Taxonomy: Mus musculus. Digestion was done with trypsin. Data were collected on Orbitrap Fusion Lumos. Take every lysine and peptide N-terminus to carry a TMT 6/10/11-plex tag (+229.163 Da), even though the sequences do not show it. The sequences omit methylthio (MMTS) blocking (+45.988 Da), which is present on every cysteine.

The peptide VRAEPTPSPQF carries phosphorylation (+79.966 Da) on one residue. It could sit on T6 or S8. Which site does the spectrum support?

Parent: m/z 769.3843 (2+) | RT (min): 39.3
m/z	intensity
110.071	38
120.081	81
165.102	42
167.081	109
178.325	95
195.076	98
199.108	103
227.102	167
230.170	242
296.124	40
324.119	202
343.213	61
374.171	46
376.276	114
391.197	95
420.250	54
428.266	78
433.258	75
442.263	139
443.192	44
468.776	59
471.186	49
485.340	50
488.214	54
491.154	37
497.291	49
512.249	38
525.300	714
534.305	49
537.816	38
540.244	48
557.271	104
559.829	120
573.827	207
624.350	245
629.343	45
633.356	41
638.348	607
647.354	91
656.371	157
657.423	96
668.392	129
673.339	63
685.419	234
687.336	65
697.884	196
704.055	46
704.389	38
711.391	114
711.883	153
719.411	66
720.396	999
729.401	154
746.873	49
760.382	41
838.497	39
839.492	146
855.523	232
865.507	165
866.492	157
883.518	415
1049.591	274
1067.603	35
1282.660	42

It is S8, and not T6, that fits b6^2 at 442.263 and b6 at 883.518. The site is S8: VRAEPTPS[Phospho]PQF.

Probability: 99%
Explained peaks:
391.197: y3
485.340: b2
685.419: b4
883.518: b6
442.263: b6^2
374.171: y3-NH3
557.271: y5-H3PO4
668.392: b4-NH3
865.507: b6-H2O
866.492: b6-NH3
433.258: b6-H2O^2
1049.591: b8-H3PO4
525.300: b8-H3PO4^2
573.827: b9-H3PO4^2
657.423: a4
855.523: a6
720.396: prec-H3PO4^2
760.382: prec-H2O^2
199.108: PT internal
227.102: EP internal
120.081: F immonium
230.170: tag ion